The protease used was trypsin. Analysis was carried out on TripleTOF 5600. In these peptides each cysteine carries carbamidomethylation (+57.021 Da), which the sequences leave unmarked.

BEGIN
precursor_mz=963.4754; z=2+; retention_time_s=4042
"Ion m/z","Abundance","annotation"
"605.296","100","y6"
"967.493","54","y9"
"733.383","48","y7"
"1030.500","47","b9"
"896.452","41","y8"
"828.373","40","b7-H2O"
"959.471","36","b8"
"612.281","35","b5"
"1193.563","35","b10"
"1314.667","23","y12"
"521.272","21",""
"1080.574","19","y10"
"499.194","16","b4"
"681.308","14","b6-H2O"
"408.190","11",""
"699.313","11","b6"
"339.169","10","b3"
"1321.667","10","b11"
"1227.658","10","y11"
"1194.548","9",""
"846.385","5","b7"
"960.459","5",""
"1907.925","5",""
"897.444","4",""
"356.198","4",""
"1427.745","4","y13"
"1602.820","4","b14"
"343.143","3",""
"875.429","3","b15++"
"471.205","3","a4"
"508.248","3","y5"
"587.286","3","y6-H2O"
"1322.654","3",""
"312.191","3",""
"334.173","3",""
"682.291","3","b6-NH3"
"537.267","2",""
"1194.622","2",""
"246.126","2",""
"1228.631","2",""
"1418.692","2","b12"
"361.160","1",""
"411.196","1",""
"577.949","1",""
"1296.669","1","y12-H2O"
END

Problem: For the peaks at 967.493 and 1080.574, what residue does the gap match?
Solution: The gap comes to 113.081. The residue that fits is leucine or isoleucine (L/I), residue mass 113.084.

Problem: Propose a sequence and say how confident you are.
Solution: (pyro)-QVQCISFIAYKPPSFTG
Reliability: 0.99